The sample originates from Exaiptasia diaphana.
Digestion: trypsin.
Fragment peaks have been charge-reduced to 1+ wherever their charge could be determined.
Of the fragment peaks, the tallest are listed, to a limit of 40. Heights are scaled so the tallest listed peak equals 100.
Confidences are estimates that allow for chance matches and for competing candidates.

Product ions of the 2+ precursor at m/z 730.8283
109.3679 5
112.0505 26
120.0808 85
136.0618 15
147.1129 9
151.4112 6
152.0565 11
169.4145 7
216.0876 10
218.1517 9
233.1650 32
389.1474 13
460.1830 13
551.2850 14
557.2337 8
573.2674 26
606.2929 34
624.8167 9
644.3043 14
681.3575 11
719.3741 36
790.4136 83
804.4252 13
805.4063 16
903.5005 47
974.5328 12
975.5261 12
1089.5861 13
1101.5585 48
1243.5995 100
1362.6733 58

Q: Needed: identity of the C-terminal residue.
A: Residue: lysine (K).

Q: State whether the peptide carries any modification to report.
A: Yes, as follows: phosphorylation on S2.

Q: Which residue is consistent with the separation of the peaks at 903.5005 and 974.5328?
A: Here the gap is 71.0323, a match for alanine (A) with its residue mass of 71.0371.

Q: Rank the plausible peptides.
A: FS[+79.9663]GDALALMQEAK, probability 0.99

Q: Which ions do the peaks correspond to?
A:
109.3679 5 unassigned
112.0505 26 unassigned
120.0808 85 immonium F
136.0618 15 unassigned
147.1129 9 y1
151.4112 6 unassigned
152.0565 11 unassigned
169.4145 7 unassigned
216.0876 10 unassigned
218.1517 9 y2
233.1650 32 unassigned
389.1474 13 b4-H3PO4
460.1830 13 b5-H3PO4
551.2850 14 unassigned
557.2337 8 unassigned
573.2674 26 b6-H3PO4
606.2929 34 y5
624.8167 9 unassigned
644.3043 14 b7-H3PO4
681.3575 11 unassigned
719.3741 36 y6
790.4136 83 y7
804.4252 13 unassigned
805.4063 16 unassigned
903.5005 47 y8
974.5328 12 y9
975.5261 12 unassigned
1089.5861 13 unassigned
1101.5585 48 unassigned
1243.5995 100 unassigned
1362.6733 58 unassigned

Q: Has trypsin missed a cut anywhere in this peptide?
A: Missed sites: 0.

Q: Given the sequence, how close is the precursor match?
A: The calculated m/z is 730.8282, so the error is +0.1 ppm.

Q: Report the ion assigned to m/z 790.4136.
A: The peak at m/z 790.4136 is the ion y7, which here means the last 7 residues (ALMQEAK), charge 1+.

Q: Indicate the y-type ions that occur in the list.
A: y1, y2, y5, y6, y7, y8 and y9.